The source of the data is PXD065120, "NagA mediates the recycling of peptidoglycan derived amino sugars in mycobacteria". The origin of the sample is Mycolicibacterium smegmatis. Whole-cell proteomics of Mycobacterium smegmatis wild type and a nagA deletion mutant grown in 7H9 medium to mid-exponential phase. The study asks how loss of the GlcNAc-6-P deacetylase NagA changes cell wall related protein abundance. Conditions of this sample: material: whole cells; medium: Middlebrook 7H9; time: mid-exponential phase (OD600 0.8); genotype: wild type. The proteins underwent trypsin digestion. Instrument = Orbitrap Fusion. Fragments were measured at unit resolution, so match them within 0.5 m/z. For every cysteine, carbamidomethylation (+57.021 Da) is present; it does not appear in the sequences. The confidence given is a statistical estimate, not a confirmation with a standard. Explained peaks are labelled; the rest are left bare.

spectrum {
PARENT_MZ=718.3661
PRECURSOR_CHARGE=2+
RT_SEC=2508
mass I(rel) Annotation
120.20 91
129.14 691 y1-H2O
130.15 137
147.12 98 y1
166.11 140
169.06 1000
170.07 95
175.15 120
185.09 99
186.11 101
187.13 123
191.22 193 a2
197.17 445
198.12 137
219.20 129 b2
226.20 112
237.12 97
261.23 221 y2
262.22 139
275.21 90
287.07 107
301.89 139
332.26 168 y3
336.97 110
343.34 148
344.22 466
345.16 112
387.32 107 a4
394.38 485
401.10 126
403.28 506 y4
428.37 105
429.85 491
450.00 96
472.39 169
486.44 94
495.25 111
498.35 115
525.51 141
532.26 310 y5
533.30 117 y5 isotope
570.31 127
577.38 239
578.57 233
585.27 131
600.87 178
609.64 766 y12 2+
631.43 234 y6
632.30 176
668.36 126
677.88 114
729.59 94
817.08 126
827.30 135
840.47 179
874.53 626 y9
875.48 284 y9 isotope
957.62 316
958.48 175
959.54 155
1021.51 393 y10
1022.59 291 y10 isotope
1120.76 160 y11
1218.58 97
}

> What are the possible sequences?
FAPVM(+15.99)GSVVEAANK (prob. 0.99)

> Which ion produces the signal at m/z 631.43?
The peak at m/z 631.43 is y6: the last 6 residues (VEAANK), charge 1+.

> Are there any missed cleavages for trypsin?
No.